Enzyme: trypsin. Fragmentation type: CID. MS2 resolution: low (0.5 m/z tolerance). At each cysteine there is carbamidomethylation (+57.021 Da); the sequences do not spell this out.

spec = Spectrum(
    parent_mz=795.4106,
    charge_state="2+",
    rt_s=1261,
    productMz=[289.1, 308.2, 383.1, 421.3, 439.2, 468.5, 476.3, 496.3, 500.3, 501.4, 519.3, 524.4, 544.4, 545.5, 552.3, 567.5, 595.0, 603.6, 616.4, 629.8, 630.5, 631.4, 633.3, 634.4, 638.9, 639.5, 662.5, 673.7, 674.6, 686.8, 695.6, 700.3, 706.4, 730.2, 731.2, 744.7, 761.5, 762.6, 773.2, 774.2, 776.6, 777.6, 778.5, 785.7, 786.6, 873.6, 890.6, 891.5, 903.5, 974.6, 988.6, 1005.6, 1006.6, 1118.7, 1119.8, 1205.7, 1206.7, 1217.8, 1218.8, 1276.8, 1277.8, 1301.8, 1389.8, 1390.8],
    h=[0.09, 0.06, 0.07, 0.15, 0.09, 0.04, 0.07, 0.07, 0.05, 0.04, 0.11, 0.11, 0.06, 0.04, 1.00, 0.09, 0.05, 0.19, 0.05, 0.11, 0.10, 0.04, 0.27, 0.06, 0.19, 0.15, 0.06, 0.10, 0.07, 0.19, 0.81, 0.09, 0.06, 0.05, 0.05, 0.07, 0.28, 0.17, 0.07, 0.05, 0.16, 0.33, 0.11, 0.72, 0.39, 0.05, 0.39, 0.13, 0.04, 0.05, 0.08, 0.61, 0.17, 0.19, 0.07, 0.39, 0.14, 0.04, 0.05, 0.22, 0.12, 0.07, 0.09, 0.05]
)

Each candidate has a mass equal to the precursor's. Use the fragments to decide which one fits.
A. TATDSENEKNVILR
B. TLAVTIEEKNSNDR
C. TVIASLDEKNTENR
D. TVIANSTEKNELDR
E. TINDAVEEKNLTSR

Selected: C, TVIASLDEKNTENR. Matched b and y ion counts: 5 for A, 5 for B, 16 for C, 9 for D and 4 for E.

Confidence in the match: secure
Fragment assignments: 695.6: y12++ | 1005.6: y8+ | 890.6: y7+ | 1205.7: y10+ | 761.5: y6+ | 633.3: y5+ | 1276.8: y11+ | 638.9: y11++ | 1118.7: y9+ | 603.6: y10++ | 762.6: y6+ isotope | 1006.6: y8+ isotope | 1206.7: y10+ isotope | 891.5: y7+ isotope | 1277.8: y11+ isotope | 519.3: y4+ | 567.5: b6-H2O+ | 700.3: b7+ | 1389.8: y12+ | 988.6: y8-NH3+ | 1301.8: b12+ | 1119.8: y9+ isotope | 634.4: y5+ isotope | 1390.8: y12+ isotope | 616.4: y5-NH3+ | 873.6: y7-NH3+